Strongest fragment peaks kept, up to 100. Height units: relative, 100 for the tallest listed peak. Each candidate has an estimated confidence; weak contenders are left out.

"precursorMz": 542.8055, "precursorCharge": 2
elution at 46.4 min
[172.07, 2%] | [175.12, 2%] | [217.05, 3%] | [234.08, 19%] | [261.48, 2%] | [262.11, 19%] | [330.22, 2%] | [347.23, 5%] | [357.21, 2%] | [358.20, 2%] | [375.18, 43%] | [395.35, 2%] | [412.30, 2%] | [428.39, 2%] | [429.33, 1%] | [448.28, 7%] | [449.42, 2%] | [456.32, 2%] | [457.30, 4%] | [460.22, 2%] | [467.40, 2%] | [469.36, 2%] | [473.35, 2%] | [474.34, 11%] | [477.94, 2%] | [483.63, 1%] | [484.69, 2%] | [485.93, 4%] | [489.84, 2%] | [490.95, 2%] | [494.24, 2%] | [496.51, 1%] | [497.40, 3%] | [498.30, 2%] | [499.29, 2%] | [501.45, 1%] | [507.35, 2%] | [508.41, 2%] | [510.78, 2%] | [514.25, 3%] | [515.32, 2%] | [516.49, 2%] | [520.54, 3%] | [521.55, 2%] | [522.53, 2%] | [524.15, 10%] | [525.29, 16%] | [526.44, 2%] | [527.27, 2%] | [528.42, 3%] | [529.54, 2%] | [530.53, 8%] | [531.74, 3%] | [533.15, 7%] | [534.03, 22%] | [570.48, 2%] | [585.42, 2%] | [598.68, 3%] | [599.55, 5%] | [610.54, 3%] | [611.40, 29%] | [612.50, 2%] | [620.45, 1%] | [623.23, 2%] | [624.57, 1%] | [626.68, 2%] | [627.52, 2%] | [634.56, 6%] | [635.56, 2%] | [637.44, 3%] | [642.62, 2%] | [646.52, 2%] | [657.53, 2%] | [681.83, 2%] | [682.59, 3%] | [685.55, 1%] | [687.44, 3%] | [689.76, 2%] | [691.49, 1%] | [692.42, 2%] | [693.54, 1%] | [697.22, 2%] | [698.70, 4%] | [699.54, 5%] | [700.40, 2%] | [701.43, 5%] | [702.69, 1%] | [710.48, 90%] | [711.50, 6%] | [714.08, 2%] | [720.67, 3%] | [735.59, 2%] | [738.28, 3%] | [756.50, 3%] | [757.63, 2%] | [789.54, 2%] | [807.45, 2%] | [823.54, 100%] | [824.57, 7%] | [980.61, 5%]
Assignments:
m/z 448.28: y4
m/z 611.40: y5 +Y
m/z 710.48: y6 +V
m/z 823.54: y7 +I
m/z 262.11: b2 +NF
m/z 375.18: b3 +I
m/z 474.34: b4 +V
m/z 637.44: b5 +Y
m/z 330.22: y3-NH3
m/z 692.42: y6-H2O
m/z 358.20: b3-NH3
m/z 457.30: b4-NH3
m/z 807.45: b7-H2O
m/z 234.08: a2
m/z 534.03: parent-H2O++
m/z 449.42: y4 isotope
m/z 612.50: y5 isotope
m/z 711.50: y6 isotope
m/z 824.57: y7 isotope
First choice: NFIVYTSLK (firm)
Modifications: none
Theoretical neutral mass: 1083.5964 Da
Backbone bonds with an ion: 4 of 8
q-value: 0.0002
Measured neutral mass: 1083.596 Da
Order not shown by the fragments: N1-F2, T6-K9

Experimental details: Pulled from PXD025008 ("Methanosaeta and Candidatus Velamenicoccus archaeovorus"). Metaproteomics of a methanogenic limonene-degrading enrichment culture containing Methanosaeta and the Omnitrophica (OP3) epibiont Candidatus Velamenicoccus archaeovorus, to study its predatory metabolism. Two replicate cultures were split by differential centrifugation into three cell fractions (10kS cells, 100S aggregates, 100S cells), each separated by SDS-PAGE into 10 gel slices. The sample: run type: fraction series; organism: Methanosaeta and Candidatus Velamenicoccus archaeovorus (enrichment culture); material: cells; medium: methanogenic medium with limonene as carbon source; extract: 10 000 S pellet (10kS cells); fraction: gel slice 02. The sample was digested using trypsin. Fragment spectra were generated by CID and measured on LTQ Orbitrap Velos. The fragment scans are low resolution (about ±0.5 m/z).